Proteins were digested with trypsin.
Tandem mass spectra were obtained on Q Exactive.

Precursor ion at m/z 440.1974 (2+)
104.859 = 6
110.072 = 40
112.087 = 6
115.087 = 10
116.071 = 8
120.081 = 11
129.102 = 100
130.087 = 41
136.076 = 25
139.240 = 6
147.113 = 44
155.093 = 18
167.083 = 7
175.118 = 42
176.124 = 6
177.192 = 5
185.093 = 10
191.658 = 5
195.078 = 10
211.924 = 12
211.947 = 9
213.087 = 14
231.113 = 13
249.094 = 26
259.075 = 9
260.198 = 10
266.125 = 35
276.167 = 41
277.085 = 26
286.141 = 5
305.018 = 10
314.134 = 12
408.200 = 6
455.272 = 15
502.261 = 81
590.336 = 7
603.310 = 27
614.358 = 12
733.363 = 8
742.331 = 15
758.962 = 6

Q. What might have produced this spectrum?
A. M[Oxidation]ETPETR
Assignment confidence: confident

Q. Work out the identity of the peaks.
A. 502.26 = y4; 175.12 = y1; 276.17 = y2; 603.31 = y5; 277.09 = b2; 213.09 = b2-CH4SO; 314.13 = b3-CH4SO; 259.08 = b2-H2O; 408.20 = precursor-CH4SO++; 176.12 = y1 isotope; 112.09 = immonium R-NH3

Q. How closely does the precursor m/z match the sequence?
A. Computed m/z 440.1975, giving -0.2 ppm error.

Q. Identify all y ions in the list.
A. y1, y2, y4 and y5.